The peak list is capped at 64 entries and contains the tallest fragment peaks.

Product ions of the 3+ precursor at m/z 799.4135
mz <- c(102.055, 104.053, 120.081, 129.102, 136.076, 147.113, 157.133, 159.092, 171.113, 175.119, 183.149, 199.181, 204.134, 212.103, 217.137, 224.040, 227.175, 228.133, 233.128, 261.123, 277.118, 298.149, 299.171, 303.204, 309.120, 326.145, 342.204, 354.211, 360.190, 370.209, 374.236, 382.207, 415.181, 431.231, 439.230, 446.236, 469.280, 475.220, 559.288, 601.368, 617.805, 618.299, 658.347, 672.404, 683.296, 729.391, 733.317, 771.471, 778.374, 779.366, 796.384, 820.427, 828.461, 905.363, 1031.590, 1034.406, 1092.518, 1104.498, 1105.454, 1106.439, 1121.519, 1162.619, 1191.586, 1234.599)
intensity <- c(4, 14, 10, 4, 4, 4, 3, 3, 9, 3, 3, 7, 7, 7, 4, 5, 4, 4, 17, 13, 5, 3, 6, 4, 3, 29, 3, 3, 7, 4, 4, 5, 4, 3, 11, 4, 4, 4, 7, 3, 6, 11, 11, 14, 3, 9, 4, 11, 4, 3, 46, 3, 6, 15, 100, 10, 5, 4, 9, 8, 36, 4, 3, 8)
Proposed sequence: IGEDPNGIPNNLMPYVAQVAVGK 99%
Chemical formula: C106H170N28O33S | Share of listed intensity explained: 70% | Protein: UDP-glucose 4-epimerase (galE, P55180) | Protein positions: 188-210 | Protein's organism: Bacillus subtilis | Neutral mass: 2395.219 Da | Order taken from the database: I1-G2, E3-D4, P5-G7, P9-N11, P14-Y15, Q18-V19
Peak assignments:
102.055  imm E
104.053  imm M
129.102  y1-H2O
136.076  imm Y
147.113  y1
171.113  b2
204.134  y2
212.103  internal PN
228.133  internal NL
233.128  internal PY-CO
261.123  internal PY
299.171  internal VAQ
303.204  y3
326.145  internal PNN
360.190  internal PYV
370.209  internal AQVA
374.236  y4
382.207  internal PNGI
415.181  b4
431.231  internal PYVA
439.230  internal IPNN
559.288  internal PYVAQ
601.368  y6
672.404  y7
683.296  b7
771.471  y8
778.374  b8-H2O
779.366  b8-NH3
796.384  b8
1031.590  y10
1104.498  b11-NH3
1121.519  b11
1162.619  y11
1234.599  b12

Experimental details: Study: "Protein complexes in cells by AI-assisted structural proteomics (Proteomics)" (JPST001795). The sample derives from Bacillus subtilis subsp. subtilis str. 168. In-cell crosslinking mass spectrometry (DSSO crosslinker) and co-fractionation mass spectrometry were combined to identify protein–protein interactions in Bacillus subtilis 168. The interactions were then modelled with AlphaFold-Multimer. A whole-cell label-free proteome of untreated cells was used to estimate protein abundance. Proteins were cut into peptides with trypsin. Instrument of acquisition: Q Exactive.